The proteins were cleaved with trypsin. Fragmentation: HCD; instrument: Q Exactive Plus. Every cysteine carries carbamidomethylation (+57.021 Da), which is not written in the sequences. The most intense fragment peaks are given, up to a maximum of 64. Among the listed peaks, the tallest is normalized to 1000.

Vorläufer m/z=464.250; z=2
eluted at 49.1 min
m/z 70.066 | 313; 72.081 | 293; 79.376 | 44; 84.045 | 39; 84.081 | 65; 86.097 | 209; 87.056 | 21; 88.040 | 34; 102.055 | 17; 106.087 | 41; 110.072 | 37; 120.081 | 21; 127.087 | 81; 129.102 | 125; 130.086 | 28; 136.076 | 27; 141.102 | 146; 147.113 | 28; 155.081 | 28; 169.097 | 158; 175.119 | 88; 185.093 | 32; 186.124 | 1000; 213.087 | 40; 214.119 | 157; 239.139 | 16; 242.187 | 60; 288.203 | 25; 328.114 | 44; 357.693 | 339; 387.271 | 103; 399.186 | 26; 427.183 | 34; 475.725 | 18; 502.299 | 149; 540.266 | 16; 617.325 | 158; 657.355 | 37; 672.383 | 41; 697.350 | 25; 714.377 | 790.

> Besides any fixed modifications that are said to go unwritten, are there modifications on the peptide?
Modifications to report: none.

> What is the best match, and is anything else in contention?
NVPDDVLR - 99%

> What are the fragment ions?
imm P	70.066
imm V	72.081
imm L/I	86.097
a1+	87.056
imm D	88.040
y1+	175.119
int. PD-CO	185.093
a2+	186.124
int. PD	213.087
b2+	214.119
y2+	288.203
int. PDD	328.114
y6++	357.693
y3+	387.271
int. VPDD	427.183
y4+	502.299
int. PDDVL	540.266
y5+	617.325
y6-NH3+	697.350
y6+	714.377

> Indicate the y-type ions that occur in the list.
y1, y2, y3, y4, y5 and y6.